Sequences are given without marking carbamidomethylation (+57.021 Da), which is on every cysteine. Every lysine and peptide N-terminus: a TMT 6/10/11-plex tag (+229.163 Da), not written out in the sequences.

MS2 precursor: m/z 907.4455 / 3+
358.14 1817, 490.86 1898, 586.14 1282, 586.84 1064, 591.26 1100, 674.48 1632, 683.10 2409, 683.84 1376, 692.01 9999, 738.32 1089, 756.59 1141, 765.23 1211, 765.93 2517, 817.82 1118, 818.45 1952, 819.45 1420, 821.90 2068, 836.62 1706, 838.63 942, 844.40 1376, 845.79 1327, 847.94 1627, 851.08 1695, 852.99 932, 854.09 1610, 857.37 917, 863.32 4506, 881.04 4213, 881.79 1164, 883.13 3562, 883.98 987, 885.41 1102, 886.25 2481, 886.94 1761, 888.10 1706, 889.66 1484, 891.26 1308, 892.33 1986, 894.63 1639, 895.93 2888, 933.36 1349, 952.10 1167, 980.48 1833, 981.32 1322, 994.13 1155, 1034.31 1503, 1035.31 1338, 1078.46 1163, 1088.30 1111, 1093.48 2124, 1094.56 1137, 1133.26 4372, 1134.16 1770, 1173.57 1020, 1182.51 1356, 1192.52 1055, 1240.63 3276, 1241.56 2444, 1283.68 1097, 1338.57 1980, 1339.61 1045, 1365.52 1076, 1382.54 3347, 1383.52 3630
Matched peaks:
y5	591.26
y7	818.45
y8	933.36
y9	1034.31
y10^2+	586.14
y12	1382.54
y12^2+	692.01
y13^2+	765.23
y14^2+	821.90
y15^2+	886.25
y20^2+	1182.51
b1	358.14
b7	1078.46
b9	1338.57
b12^2+	844.40
b13^2+	894.63
b14^2+	952.10
b5-H3PO4	738.32
b7-H3PO4	980.48
b8-H3PO4	1093.48
b9-H3PO4	1240.63
b13-H2O^2+	885.41
y19^2+ or y20-H3PO4^2+	1133.26
b7-H3PO4 13C	981.32
b8-H3PO4 13C	1094.56
b9-H3PO4 13C	1241.56
b9 13C	1339.61
y12 13C	1383.52
Assignment: QPS[Phospho]LTLELFPNHTDNLNSSQR, probability 85%; or QPSLT[Phospho]LELFPNHTDNLNSSQR, probability 15%
Modifications: phosphorylation on S3
Calculated mass: 2719.3170 Da
Cleavages seen: 10 of 20
Protein: Ral GTPase-activating protein subunit beta (RALGAPB, Q86X10)
Residues: 1298-1318
Observed mass: 2719.315 Da

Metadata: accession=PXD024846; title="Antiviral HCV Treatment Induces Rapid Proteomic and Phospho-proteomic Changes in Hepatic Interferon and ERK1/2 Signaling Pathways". Sample species: Homo sapiens. The study asks how the liver proteome and phosphoproteome change when chronic hepatitis C is treated with direct-acting antivirals. Paired liver biopsies from 8 patients, taken before and immediately after treatment, were TMT-labelled and analysed for global proteins and phosphopeptides. Experimental condition: material: liver biopsy; clinical group: chronic hepatitis C virus infection; treatment: before and after direct-acting antiviral therapy mixed in TMT plex. MS/MS acquired on Orbitrap Fusion. Fragments were measured at unit resolution, so match them within 0.5 m/z.